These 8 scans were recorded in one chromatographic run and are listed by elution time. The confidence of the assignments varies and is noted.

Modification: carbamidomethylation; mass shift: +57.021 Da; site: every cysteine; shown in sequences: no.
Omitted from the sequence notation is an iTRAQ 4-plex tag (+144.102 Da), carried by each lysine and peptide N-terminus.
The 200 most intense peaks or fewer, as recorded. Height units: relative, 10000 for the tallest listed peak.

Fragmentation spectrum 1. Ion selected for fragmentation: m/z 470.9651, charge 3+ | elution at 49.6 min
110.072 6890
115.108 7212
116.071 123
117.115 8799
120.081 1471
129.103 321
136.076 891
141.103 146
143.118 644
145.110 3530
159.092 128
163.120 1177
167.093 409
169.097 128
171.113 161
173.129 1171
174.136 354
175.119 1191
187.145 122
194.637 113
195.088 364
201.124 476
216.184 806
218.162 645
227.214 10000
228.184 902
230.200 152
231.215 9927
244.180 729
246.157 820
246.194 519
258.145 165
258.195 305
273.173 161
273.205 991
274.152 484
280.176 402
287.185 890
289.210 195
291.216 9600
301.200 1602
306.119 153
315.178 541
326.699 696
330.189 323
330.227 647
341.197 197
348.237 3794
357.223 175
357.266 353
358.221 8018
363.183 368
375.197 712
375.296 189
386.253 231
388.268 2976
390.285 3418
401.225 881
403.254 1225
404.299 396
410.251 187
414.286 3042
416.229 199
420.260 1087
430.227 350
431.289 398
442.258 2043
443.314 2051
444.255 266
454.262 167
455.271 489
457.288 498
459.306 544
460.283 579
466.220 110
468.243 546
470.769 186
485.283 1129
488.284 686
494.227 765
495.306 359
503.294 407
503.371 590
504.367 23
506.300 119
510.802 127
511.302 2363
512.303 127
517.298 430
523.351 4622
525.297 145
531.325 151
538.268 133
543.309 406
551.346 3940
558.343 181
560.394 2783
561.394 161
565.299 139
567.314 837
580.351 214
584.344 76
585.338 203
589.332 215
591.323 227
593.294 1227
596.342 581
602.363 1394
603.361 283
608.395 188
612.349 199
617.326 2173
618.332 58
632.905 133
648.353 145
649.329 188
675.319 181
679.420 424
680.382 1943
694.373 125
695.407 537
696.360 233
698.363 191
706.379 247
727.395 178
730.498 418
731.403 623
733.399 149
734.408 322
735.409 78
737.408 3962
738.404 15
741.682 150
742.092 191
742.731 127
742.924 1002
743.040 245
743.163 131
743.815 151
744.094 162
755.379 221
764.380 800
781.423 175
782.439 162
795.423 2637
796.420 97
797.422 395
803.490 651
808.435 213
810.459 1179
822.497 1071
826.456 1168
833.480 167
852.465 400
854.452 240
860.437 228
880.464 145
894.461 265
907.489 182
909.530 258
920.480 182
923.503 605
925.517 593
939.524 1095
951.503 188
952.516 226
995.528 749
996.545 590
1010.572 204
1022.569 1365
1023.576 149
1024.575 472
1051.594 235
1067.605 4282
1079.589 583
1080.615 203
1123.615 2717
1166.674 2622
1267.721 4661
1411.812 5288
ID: VLGHEGIGLVK picked at isotope +1
Probability correct: 99%
Other candidates: none close
Protein match: alcohol dehydrogenase (adhP, Q5F6V3)
Annotation: 110.072 Imm-H, 115.108 tag reporter, 117.115 tag reporter, 145.110 cleaved tag, 216.184 a1, 244.180 b1, 273.205 y1-H2O, 291.216 y1, 357.266 b2, 390.285 y2, 414.286 b3, 454.262 b8++, 503.371 y3, 510.802 b9++, 511.302 b9++ 13C, 523.351 a4, 551.346 b4, 560.394 y4, 561.394 y4 13C, 680.382 b5, 730.498 y6, 737.408 b6

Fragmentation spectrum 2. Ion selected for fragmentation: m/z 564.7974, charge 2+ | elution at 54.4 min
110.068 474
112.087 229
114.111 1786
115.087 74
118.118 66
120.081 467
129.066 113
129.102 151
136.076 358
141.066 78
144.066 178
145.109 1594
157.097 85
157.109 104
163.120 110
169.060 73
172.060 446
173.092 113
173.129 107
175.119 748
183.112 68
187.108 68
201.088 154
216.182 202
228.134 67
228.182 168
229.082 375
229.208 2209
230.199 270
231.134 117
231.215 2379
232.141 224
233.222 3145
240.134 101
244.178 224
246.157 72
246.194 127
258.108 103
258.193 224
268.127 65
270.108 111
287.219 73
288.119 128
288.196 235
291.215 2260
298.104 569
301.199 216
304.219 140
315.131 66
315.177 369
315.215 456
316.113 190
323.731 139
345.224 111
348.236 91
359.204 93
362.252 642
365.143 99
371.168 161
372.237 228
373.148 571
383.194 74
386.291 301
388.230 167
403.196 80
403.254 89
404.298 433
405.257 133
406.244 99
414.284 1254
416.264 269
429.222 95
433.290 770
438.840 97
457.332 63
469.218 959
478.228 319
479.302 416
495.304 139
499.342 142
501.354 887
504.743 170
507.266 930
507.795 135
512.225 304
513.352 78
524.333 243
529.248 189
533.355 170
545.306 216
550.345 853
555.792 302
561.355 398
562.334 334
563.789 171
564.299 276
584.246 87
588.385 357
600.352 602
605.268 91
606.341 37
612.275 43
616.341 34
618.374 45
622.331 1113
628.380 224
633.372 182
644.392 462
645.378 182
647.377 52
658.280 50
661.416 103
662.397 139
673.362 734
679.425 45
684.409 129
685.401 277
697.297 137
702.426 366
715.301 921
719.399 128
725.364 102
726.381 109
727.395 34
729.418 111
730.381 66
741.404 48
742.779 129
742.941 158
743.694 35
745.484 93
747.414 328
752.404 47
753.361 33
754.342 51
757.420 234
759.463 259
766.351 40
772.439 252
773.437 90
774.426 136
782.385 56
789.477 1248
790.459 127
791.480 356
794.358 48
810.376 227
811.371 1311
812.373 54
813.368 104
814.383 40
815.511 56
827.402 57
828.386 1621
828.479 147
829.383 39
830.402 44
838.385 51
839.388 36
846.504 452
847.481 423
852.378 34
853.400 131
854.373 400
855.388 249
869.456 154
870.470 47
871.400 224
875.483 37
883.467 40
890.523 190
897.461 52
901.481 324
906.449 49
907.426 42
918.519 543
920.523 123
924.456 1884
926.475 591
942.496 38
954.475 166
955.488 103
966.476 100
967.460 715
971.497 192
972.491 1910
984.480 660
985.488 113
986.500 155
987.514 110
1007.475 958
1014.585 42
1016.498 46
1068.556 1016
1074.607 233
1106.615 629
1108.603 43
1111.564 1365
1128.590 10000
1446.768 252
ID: IGGLDFQGR + a sodium ion in place of a proton (+21.982 Da) (site open)
Probability correct: 40%
Other candidates: none close
Annotation: 112.087 Imm-R-NH3, 114.111 tag reporter, 120.081 Imm-F, 145.109 cleaved tag, 157.109 y1-H2O, 175.119 y1, 230.199 a1, 232.141 y2, 258.193 b1, 287.219 a2, 315.215 b2, 372.237 b3, 507.266 y4, 555.792 prec-H2O++, 622.331 b5, 814.383 y7, 853.400 y8-H2O, 854.373 y8-NH3, 869.456 a7, 871.400 y8, 897.461 b7, 954.475 b8, 1128.590 prec

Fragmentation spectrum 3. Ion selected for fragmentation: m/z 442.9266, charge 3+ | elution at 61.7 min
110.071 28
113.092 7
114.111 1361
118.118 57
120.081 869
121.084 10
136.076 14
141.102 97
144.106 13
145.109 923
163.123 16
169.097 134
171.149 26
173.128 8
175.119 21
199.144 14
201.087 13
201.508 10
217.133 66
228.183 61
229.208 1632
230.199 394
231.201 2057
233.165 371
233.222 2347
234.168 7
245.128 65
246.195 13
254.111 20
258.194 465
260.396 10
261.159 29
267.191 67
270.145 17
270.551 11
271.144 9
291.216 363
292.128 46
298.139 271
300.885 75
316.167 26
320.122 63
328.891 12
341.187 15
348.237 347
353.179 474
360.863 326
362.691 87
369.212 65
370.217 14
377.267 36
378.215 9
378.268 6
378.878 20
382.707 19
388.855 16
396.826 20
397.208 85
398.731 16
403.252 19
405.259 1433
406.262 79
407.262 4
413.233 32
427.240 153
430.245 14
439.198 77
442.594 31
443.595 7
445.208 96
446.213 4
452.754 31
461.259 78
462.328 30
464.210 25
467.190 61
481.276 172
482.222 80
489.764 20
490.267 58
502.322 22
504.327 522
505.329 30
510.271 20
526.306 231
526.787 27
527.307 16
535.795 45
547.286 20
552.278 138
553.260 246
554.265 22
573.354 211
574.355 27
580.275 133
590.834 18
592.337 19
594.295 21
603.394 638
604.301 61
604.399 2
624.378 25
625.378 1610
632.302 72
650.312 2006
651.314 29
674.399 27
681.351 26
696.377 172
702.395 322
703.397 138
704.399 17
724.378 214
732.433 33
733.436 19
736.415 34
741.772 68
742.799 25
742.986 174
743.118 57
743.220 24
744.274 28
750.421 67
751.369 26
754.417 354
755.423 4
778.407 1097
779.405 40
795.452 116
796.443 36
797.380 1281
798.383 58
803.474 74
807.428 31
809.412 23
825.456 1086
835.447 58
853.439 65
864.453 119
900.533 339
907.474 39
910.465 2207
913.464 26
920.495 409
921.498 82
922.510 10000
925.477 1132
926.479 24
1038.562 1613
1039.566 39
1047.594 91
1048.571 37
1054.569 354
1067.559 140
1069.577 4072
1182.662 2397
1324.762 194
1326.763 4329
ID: unknown

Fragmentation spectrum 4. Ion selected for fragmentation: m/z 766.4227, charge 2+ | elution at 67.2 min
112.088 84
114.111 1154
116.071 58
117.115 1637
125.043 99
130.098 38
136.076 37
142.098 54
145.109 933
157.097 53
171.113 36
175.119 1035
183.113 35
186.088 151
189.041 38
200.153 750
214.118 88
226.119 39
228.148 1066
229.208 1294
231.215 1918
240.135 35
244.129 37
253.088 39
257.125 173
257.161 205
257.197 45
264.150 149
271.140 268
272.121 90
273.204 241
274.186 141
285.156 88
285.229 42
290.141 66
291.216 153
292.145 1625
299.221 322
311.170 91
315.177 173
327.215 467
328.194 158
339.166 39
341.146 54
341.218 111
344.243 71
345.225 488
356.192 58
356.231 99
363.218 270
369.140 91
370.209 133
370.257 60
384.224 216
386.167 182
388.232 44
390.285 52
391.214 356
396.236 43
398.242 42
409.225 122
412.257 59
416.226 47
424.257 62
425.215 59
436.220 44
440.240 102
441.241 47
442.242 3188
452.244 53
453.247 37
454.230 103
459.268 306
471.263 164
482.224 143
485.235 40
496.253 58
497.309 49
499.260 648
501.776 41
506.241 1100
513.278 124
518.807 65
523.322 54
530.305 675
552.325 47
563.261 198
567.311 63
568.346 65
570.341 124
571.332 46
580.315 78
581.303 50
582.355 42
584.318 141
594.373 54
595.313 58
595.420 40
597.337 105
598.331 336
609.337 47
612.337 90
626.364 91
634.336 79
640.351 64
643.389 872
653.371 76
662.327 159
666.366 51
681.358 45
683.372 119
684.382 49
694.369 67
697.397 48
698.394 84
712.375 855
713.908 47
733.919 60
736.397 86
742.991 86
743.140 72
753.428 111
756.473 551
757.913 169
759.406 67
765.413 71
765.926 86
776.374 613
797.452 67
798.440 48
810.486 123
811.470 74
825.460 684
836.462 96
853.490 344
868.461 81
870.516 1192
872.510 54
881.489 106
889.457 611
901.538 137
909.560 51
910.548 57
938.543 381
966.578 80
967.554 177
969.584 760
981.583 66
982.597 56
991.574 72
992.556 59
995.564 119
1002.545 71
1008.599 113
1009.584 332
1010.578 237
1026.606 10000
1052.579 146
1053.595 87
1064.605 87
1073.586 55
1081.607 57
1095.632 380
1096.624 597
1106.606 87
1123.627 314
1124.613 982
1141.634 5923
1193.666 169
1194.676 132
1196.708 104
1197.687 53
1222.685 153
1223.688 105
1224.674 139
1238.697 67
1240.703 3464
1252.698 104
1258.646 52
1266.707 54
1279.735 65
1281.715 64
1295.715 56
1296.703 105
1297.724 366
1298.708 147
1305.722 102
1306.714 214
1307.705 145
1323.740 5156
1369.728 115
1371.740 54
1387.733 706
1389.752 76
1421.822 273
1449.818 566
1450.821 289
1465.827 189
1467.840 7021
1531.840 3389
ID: M[Oxidation]VN[Deamidated]GVNILANAVR
Probability correct: 99%
Other candidates: none close
Annotation: 112.088 Imm-R-NH3, 114.111 tag reporter, 117.115 tag reporter, 145.109 cleaved tag, 157.097 int. GV, 171.113 int. AV, 175.119 y1, 186.088 int. AN, 214.118 int. VN, 257.125 int. ANA, 257.161 y2-NH3, 264.150 a1, 271.140 int. GVN, 274.186 y2, 285.156 int. NAV, 292.145 b1, 327.215 y3-H2O, 328.194 y3-NH3, 341.218 int. NIL, 345.225 y3, 356.192 int. ANAV, 363.218 a2, 370.209 int. LANA, 384.224 int. GVNI, 386.167 int. N[Deamidated]GVN, 391.214 b2, 412.257 int. NILA, 442.242 y4-NH3, 459.268 y4, 499.260 b4-CH4SO, 506.241 b3, 513.278 y5-NH3, 530.305 y5, 563.261 b4, 598.331 b5-CH4SO, 612.337 y12-NH3++, 626.364 y6-NH3, 634.336 a5, 643.389 y6, 662.327 b5, 712.375 b6-CH4SO, 756.473 y7, 757.913 prec-NH3++, 776.374 b6, 825.460 b7-CH4SO, 853.490 y8-NH3, 870.516 y8, 889.457 b7, 938.543 b8-CH4SO, 969.584 y9, 1002.545 b8, 1009.584 y10-NH3, 1026.606 y10, 1073.586 b9, 1123.627 b10-CH4SO, 1124.613 y11-NH3, 1141.634 y11, 1240.703 y12, 1531.840 prec

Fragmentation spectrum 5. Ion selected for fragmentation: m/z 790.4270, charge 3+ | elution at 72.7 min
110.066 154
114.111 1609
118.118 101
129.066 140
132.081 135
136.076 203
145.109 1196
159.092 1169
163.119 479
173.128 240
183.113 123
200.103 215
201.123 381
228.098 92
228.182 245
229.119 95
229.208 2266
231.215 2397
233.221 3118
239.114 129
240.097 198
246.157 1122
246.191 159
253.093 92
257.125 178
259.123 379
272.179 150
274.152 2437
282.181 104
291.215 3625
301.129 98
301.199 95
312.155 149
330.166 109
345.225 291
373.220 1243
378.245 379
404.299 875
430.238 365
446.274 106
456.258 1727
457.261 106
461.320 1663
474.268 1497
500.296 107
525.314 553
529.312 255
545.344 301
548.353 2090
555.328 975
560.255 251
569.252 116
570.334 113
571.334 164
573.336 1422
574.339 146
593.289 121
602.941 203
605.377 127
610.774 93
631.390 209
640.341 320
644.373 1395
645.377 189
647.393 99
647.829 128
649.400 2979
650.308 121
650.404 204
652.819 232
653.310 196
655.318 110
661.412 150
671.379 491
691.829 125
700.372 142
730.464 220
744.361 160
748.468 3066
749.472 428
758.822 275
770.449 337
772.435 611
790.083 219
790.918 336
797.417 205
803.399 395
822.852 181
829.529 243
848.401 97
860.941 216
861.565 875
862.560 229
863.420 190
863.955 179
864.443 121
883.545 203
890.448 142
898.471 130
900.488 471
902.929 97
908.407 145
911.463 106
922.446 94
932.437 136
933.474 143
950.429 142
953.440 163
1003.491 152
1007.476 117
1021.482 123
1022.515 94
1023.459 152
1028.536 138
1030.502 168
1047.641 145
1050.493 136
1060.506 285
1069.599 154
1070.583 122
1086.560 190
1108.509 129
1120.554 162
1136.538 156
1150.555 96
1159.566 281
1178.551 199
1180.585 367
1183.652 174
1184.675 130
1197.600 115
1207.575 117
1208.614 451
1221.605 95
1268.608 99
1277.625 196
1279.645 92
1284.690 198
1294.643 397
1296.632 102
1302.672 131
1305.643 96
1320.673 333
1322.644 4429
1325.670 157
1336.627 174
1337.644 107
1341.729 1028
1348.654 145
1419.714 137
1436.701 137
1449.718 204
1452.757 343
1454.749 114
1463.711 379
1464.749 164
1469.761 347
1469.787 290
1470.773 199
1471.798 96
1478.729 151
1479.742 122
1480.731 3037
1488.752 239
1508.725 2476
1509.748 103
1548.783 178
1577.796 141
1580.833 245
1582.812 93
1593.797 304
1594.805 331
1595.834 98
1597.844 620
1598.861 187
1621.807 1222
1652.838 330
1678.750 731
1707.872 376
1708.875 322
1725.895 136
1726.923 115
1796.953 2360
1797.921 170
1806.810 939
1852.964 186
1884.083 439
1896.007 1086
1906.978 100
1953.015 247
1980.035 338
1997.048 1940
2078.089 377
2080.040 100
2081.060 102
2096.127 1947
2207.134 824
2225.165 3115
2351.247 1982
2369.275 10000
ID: not identified

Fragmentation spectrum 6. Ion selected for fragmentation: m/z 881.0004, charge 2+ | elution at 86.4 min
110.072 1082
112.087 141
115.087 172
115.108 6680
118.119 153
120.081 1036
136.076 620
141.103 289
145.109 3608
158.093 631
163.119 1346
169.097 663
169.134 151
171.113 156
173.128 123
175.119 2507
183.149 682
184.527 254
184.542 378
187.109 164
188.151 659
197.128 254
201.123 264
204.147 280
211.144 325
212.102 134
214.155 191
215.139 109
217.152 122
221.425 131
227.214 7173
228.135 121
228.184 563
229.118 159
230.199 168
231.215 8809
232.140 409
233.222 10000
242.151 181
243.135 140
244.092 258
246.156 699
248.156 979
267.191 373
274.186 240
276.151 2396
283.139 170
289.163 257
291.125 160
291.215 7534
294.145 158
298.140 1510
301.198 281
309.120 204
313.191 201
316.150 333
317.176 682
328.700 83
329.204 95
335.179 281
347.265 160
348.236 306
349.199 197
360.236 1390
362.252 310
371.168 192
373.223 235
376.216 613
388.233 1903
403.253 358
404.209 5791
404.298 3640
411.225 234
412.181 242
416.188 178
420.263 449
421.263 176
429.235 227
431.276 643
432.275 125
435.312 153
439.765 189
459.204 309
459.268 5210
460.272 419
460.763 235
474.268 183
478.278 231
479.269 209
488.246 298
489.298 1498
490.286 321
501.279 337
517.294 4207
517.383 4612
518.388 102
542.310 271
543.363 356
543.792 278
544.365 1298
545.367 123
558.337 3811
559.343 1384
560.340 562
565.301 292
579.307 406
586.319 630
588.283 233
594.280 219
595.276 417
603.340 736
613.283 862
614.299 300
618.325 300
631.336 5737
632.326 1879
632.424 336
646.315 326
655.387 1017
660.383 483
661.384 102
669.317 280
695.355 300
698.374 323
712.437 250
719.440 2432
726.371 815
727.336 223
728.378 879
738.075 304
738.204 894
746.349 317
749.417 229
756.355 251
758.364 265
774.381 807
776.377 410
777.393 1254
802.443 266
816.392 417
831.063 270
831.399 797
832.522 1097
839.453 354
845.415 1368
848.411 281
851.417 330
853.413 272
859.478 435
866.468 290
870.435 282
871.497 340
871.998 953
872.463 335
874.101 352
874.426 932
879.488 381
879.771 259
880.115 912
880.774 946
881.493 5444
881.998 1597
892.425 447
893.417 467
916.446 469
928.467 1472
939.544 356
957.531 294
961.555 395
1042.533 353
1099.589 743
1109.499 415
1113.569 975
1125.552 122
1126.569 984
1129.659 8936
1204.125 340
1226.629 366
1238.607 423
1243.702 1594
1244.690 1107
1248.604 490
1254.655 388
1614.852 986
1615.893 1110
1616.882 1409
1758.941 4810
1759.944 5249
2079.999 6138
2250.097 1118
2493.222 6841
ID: MQLNPAEISDLIK picked at isotope +1
Probability correct: 99%
Other candidates: none close
Protein match: ATP synthase subunit alpha (atpA, Q5F4Z2)
Annotation: 115.108 tag reporter, 145.109 cleaved tag, 248.156 a1, 274.186 y1-NH3, 276.151 b1, 283.139 int. NPA, 291.215 y1, 298.140 int. PAE, 316.150 int. ISD, 376.216 a2, 404.209 b2, 404.298 y2, 411.225 int. PAEI, 412.181 int. NPAE, 429.235 int. ISDL, 489.298 a3, 517.294 b3, 517.383 y3, 518.388 y3 13C, 603.340 a4, 613.283 int. PAEISD, 631.336 b4, 719.440 y5, 832.522 y6, 871.497 prec-H2O++, 871.998 prec-H2O++ 13C, 928.467 b7, 1129.659 y9, 1243.702 y10

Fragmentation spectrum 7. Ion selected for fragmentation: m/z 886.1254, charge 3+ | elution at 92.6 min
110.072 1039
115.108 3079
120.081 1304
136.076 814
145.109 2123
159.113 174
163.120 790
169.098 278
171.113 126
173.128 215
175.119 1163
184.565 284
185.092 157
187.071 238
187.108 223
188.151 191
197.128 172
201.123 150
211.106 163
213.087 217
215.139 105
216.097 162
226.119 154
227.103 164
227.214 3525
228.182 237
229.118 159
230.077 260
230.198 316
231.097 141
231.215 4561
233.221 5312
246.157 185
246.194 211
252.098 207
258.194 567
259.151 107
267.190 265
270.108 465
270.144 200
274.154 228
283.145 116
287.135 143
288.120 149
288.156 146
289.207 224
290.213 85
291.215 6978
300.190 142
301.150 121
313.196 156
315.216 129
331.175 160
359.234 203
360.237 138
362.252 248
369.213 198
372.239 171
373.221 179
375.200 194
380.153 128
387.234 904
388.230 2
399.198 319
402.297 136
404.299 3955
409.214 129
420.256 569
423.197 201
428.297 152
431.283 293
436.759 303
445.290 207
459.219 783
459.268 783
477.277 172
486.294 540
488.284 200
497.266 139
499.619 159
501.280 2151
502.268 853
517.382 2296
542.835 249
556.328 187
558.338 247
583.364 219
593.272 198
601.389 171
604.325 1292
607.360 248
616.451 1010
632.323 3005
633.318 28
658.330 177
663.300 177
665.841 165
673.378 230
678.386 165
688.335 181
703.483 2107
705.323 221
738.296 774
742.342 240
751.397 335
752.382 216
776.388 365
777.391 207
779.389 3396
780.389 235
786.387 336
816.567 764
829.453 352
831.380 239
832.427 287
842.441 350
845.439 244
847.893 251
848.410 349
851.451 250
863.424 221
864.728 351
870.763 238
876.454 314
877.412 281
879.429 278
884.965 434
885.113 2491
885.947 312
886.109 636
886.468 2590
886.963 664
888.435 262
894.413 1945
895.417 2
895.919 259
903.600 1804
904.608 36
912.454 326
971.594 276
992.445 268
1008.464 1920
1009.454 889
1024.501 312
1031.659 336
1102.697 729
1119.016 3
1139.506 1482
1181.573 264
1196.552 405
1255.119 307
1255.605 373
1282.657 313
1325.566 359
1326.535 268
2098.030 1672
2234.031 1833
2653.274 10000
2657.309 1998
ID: LENMFN[Deamidated]NMGETQAQSLSVIIK
Probability correct: 98%
Other candidates: none close
Protein match: Translation initiation factor IF-2 (infB, Q5F797)
Annotation: 115.108 tag reporter, 120.081 Imm-F, 145.109 cleaved tag, 230.198 a1, 258.194 b1, 270.108 int. GET-H2O, 270.144 int. SLS-H2O, 287.135 int. AQS, 288.120 int. GET, 288.156 int. SLS, 291.215 y1, 300.190 int. LSV, 301.150 int. TQA, 387.234 b2, 404.299 y2, 501.280 b3, 517.382 y3, 604.325 a4, 616.451 y4, 632.323 b4, 703.483 y5, 751.397 a5, 779.389 b5, 780.389 b5 13C, 816.567 y6, 894.413 b6, 895.417 b6 13C, 903.600 y7, 904.608 y7 13C, 1008.464 b7, 1031.659 y8, 1102.697 y9, 1139.506 b8, 1325.566 b10

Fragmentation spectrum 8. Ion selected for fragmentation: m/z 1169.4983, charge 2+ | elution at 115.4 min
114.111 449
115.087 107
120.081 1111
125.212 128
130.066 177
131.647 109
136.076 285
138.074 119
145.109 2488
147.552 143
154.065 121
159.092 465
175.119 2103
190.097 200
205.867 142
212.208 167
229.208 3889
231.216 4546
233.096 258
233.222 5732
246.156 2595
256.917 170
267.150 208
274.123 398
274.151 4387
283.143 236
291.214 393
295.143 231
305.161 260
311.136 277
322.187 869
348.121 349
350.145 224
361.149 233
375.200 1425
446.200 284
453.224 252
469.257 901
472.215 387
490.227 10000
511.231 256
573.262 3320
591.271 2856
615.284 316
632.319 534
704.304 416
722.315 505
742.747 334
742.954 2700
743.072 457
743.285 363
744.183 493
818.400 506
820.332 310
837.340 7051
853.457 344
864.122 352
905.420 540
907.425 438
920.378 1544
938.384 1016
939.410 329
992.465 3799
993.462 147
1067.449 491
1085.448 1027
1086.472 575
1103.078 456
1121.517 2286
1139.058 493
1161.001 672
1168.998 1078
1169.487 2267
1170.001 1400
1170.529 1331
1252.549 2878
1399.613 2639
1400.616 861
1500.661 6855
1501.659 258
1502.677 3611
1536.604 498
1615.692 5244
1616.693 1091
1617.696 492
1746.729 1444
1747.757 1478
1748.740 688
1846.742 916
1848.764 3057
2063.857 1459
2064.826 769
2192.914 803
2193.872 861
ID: ETDTMDTFMESSWYFFR picked at isotope +1
Probability correct: 99%
Other candidates: none close
Protein match: Leucine--tRNA ligase (leuS, Q5FAJ3)
Annotation: 114.111 tag reporter, 120.081 Imm-F, 136.076 Imm-Y, 145.109 cleaved tag, 159.092 Imm-W, 175.119 y1, 233.096 int. TM, 246.156 a1, 267.150 int. FF-CO, 274.151 b1, 295.143 int. FF, 305.161 y2-NH3, 322.187 y2, 348.121 int. DTM, 361.149 int. SSW, 375.200 b2, 469.257 y3, 472.215 b3-H2O, 490.227 b3, 573.262 b4-H2O, 591.271 b4, 632.319 y4, 704.304 b5-H2O, 722.315 b5, 818.400 y5, 837.340 b6, 905.420 y6, 920.378 b7-H2O, 938.384 b7, 992.465 y7, 993.462 y7 13C, 1067.449 b8-H2O, 1085.448 b8, 1121.517 y8, 1168.998 prec++, 1252.549 y9, 1399.613 y10, 1400.616 y10 13C, 1500.661 y11, 1501.659 y11 13C, 1615.692 y12, 1616.693 y12 13C, 1617.696 y12 13C2, 1746.729 y13, 2063.857 y16

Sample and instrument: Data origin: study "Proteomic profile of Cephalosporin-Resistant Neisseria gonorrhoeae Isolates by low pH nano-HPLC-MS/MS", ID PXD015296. Sample: Neisseria gonorrhoeae. The study compares the whole-cell proteomes of three extended-spectrum cephalosporin-resistant Neisseria gonorrhoeae clinical isolates with the susceptible reference strain ATCC 49226 to explore resistance mechanisms. All four strains were labelled with iTRAQ 4plex, mixed, and fractionated by high-pH reversed-phase chromatography before low-pH nano-LC-MS/MS. Experimental condition: material: cells; medium: GC agar; time: 20 h growth; extract: whole-cell lysate, tryptic peptides; itraq channels: reference strain ATCC 49226 (114) and three cephalosporin-resistant clinical isolates (115, 116, 117). Digestion protease: trypsin. The measurements were made on Q Exactive.